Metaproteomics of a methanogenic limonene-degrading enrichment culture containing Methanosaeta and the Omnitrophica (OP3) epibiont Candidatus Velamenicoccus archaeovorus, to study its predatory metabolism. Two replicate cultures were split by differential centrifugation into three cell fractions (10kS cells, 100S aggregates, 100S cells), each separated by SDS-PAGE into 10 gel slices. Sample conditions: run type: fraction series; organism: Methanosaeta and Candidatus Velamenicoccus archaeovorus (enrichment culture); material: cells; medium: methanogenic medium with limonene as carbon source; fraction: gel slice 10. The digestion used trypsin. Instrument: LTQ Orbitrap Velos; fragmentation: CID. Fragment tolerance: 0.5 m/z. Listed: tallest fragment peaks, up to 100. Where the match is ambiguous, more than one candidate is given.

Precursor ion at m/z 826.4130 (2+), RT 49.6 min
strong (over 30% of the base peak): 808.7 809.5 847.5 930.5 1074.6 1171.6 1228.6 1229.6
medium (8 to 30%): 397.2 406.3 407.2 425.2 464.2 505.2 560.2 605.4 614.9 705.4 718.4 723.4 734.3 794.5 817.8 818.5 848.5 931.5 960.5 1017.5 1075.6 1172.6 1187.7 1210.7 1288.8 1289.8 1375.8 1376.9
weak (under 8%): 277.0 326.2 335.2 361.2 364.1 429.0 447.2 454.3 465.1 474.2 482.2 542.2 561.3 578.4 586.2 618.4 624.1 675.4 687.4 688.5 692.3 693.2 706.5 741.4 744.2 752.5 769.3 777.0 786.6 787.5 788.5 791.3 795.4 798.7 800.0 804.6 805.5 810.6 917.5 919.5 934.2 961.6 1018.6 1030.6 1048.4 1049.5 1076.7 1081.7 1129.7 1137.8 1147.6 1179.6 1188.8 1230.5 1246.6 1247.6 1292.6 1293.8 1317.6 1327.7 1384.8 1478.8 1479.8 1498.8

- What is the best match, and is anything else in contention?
  1. M[Oxidation]ESTINIENVVASTK - confident

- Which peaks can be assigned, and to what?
  335.2 (y3), 406.3 (y4), 505.2 (y5), 718.4 (y7), 847.5 (y8), 960.5 (y9), 1074.6 (y10), 1187.7 (y11), 1288.8 (y12), 1375.8 (y13), 364.1 (b3), 578.4 (b5), 692.3 (b6), 805.5 (b7), 1048.4 (b9), 1147.6 (b10), 1246.6 (b11), 1317.6 (b12), 447.2 (b4-H2O), 560.2 (b5-H2O), 675.4 (b6-NH3), 787.5 (b7-H2O), 917.5 (b8-NH3), 1228.6 (b11-H2O), 817.8 (precursor-H2O^2+), 848.5 (y8 isotope), 961.6 (y9 isotope), 1049.5 (b9 isotope), 1075.6 (y10 isotope), 1188.8 (y11 isotope), 1229.6 (b11-H2O isotope), 1247.6 (b11 isotope), 1376.9 (y13 isotope)

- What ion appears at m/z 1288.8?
  For m/z 1288.8, the assignment is y12: the last 12 residues (TINIENVVASTK), charge 1+.